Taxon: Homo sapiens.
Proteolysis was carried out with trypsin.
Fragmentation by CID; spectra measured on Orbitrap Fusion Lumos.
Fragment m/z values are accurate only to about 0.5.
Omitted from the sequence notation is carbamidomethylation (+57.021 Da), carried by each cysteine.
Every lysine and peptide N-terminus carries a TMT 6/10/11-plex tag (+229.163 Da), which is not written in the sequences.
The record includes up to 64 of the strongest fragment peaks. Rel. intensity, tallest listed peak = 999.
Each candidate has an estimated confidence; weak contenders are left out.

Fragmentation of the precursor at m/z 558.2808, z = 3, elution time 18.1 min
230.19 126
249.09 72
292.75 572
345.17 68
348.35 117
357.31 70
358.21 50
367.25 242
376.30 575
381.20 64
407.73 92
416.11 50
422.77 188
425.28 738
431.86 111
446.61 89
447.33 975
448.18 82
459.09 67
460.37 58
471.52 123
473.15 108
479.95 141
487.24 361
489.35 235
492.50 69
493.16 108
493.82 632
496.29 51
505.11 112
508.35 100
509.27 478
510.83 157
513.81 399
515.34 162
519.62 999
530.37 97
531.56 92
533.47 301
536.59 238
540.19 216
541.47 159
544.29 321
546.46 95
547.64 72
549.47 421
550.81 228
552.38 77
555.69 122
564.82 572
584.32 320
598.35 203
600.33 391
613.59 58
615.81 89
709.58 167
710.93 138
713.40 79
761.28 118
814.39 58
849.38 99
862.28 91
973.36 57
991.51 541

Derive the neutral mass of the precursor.
Neutral mass: 1671.821 Da; formula: (m/z − 1.00728) × 3.

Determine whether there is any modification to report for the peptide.
Yes, phosphorylation on T4.

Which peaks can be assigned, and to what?
376.30 = y1 +K, 447.33 = y2 +A, 584.32 = y3 +H, 292.75 = y3++, 713.40 = y4 +E, 357.31 = y4++, 814.39 = y5 +T, 407.73 = y5++, 489.35 = y6++ +Y, 345.17 = b1 +D, 416.11 = b2 +A, 515.34 = b3 +V, 615.81 = y9-H3PO4++, 598.35 = b4-H3PO4, 431.86 = b6-H3PO4++, 991.51 = b7-H3PO4, 496.29 = b7-H3PO4++, 564.82 = b8-H3PO4++, 600.33 = b9-H3PO4++, 487.24 = a3, 552.38 = parent-H2O+++, 448.18 = y2 M+1

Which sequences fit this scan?
DAVT[Phospho]YTEHAK
P(correct): 0.99
Close rivals: none